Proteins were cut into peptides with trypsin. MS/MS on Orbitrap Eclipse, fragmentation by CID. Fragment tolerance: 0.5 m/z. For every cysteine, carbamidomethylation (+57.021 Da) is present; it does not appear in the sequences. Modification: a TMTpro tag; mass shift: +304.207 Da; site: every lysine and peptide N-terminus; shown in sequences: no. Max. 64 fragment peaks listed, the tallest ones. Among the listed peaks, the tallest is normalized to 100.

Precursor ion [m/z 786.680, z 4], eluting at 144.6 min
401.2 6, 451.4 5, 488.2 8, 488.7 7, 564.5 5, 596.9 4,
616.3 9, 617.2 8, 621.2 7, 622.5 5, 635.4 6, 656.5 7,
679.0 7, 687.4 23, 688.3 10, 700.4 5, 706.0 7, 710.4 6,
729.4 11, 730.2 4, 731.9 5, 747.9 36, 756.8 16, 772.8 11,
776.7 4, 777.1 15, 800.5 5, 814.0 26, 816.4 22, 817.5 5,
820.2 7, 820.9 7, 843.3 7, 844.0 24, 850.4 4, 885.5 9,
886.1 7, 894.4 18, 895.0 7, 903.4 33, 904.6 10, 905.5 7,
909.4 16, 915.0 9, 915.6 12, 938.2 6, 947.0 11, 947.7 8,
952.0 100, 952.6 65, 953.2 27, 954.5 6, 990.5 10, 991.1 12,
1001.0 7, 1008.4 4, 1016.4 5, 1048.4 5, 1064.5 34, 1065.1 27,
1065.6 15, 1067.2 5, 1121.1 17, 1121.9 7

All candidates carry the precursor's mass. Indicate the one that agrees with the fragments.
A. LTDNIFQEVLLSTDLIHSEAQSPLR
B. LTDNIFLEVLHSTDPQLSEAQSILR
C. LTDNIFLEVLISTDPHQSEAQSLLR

It's B: LTDNIFLEVLHSTDPQLSEAQSILR. Matched fragment ions of the b and y series: 5 for A, 22 for B and 11 for C.

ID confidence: 99%
Marked peaks: y3 at 401.2; y4 at 488.2; y5 at 616.3; y12++ at 679.0; y6 at 687.4; y6 13C at 688.3; y13++ at 729.4; y14++ at 772.8; y7 at 816.4; y7 13C at 817.5; b12++ at 844.0; y8-H2O or b13-H2O++ at 885.5; b13++ at 894.4; y8 at 903.4; y17++ at 947.7; b14++ at 952.0; b6-H2O at 990.5; b6 at 1008.4; b16++ at 1064.5; b17++ at 1121.1